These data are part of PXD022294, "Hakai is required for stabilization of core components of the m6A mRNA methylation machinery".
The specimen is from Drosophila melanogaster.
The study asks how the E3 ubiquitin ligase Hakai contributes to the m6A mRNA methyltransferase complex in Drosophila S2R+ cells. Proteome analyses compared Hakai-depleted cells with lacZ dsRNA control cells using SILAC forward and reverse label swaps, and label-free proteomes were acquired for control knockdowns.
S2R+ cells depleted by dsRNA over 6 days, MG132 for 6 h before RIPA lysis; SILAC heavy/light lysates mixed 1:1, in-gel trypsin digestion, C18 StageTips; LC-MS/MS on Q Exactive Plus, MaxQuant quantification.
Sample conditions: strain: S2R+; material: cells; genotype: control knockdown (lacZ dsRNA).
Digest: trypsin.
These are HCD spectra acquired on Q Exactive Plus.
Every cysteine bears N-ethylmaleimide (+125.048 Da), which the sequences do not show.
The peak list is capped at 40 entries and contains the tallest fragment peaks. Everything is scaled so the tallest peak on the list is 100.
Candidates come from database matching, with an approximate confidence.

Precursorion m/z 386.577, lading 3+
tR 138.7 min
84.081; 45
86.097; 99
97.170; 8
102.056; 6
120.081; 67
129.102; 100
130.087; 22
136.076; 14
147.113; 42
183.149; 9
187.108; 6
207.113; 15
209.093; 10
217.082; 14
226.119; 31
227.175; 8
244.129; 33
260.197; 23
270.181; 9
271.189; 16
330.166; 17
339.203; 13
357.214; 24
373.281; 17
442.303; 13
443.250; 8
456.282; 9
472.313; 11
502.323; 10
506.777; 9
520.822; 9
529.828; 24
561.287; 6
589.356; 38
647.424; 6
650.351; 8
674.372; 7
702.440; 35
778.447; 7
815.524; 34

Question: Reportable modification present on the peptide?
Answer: None.

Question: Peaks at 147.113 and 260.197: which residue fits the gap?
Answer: The two peaks differ by 113.084; this matches leucine or isoleucine (L/I), residue mass 113.084.

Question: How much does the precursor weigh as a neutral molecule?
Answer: M = (m/z − 1.00728) × 3 = 1156.709 Da.

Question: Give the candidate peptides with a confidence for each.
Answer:
#1 VDKIISELLK (confidence 99%)

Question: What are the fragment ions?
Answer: immonium K-17 84.081, immonium L/I 86.097, immonium E 102.056, y1-18 129.102, y1-17 130.087, y1 147.113, a2 187.108, internal SE 217.082, internal II 227.175, internal DK 244.129, y2 260.197, internal ISE 330.166, internal DKI 357.214, y3 373.281, internal KIIS 442.303, internal IISE 443.250, b4 456.282, y8^2 472.313, y4 502.323, y9-18^2 520.822, y9^2 529.828, y5 589.356, y6 702.440, y7 815.524

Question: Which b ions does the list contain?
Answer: b4.

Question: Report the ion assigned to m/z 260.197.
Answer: The m/z 260.197 peak is y2, meaning the last 2 residues (LK), charge 1+.